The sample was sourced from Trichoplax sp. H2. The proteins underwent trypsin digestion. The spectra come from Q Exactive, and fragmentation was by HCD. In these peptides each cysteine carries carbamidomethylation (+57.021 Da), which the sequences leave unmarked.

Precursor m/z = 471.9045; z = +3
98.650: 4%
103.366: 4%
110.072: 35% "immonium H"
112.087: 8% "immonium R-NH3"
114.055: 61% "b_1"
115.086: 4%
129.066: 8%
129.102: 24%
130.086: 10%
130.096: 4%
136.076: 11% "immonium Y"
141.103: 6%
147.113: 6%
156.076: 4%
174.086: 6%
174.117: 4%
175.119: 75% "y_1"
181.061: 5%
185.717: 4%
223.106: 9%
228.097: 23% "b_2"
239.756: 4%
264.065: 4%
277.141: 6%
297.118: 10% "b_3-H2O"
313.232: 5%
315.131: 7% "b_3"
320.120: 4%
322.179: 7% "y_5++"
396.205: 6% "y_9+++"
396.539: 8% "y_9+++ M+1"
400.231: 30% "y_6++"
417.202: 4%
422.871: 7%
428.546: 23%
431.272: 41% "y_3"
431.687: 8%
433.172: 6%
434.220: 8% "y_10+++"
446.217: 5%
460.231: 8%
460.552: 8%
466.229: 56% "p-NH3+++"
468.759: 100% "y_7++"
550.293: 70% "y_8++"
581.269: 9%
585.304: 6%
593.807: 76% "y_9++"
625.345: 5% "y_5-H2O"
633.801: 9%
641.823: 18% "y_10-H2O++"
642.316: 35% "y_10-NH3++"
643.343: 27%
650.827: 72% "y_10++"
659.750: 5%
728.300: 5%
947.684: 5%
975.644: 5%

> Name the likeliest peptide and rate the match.
[Acetyl]-ANSYHRPDQKR (confident, 99%)